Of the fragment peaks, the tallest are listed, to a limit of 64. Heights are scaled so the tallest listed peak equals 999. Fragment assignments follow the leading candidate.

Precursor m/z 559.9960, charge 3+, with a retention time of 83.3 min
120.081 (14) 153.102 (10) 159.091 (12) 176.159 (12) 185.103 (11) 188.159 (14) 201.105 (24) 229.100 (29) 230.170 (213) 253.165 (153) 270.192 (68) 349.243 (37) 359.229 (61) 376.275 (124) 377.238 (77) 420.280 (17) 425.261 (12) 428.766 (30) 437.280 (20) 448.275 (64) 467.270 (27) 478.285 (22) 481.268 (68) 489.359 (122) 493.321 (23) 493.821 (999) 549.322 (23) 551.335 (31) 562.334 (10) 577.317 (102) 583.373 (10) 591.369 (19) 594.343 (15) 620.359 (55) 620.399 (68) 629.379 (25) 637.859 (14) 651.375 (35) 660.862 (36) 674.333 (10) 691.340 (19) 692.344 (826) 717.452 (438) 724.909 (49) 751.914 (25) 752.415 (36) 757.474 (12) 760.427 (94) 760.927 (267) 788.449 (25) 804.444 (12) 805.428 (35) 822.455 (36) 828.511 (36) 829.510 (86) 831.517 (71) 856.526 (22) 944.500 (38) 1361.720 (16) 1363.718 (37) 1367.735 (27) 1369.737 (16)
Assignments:
y1 +K[TMT6plex]: 376.275
y2 +L: 489.359
y3 +M: 620.399
y4 +P: 717.452
y4^2+: 359.229
y5^2+ +R: 437.280
y6^2+ +L: 493.821
y7^2+ +D: 551.335
y9^2+ +AE: 651.375
b1 +[TMT6plex]-F: 377.238
b2 +A: 448.275
b3 +E: 577.317
b4 +D: 692.344
b5 +L: 805.428
b6^2+ +R: 481.268
y5-NH3: 856.526
y5-NH3^2+: 428.766
b4-H2O: 674.333
b6-NH3: 944.500
a1: 349.243
a2: 420.280
a3: 549.322
internal PM-CO: 201.105
internal PM: 229.100
internal LR: 270.192
imm(F): 120.081
tag ion: 230.170
Peptide call: [TMT6plex]-FAEDLRPMLK[TMT6plex]
How sure: confident, 99%
Mods: a TMT 6/10/11-plex tag on the N-terminus and a TMT 6/10/11-plex tag on K10
Monoisotopic mass: 1676.9689 Da
Precursor mass error: -1.7 ppm
Explained intensity: 73%
Bonds covered: 9 of 9
Protein match: LD05247p (Dmel\CG8839, Q7K2E1)
Protein positions: 273-282

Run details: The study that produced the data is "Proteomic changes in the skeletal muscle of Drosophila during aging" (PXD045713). Source species: Drosophila melanogaster. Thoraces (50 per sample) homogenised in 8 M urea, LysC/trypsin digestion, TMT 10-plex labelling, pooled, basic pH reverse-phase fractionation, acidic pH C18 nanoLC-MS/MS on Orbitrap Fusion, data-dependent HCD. Sample details: run type: fraction series; strain: w1118; material: thorax (skeletal muscle), male; mixed conditions: age 1 week and 8 weeks; fraction: 2. Peptides were generated by digestion with trypsin. The measurements used Orbitrap Fusion as the mass spectrometer and HCD for fragmentation.